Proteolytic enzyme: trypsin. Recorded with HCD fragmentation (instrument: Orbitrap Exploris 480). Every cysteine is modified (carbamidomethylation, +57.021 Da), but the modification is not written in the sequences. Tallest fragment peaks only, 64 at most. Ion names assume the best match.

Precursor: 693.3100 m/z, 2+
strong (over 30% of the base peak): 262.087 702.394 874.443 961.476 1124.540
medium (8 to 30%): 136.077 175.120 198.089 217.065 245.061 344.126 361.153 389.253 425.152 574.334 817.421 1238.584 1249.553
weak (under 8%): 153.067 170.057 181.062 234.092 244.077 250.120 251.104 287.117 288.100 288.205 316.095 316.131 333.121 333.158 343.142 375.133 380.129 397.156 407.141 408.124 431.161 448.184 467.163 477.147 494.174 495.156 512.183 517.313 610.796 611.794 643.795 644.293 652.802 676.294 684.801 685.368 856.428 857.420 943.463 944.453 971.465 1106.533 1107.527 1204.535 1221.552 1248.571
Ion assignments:
175.120 → y1
288.205 → y2
389.253 → y3
517.313 → y4
574.334 → y5
702.394 → y6
817.421 → y7
874.443 → y8
961.476 → y9
1124.540 → y10
1238.584 → y11
262.087 → b2
425.152 → b3
512.183 → b4
685.368 → y6-NH3
856.428 → y8-H2O
857.420 → y8-NH3
943.463 → y9-H2O
944.453 → y9-NH3
1106.533 → y10-H2O
1221.552 → y11-NH3
610.796 → y11-H2O++
198.089 → b2-CH4SO
244.077 → b2-H2O
245.061 → b2-NH3
361.153 → b3-CH4SO
407.141 → b3-H2O
408.124 → b3-NH3
448.184 → b4-CH4SO
494.174 → b4-H2O
495.156 → b4-NH3
234.092 → a2
397.156 → a3
684.801 → prec-NH3++
251.104 → int YS
136.077 → immonium Y
Best candidate: M[+15.9949]NYSGDQGQTIR [99%]
PTMs: oxidation on M1 | Formula: C55H88N18O22S | Error: +1.0 ppm | Intensity explained: 80% | Cleavages seen: 11 of 11 | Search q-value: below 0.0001 | Neutral mass: 1384.605 Da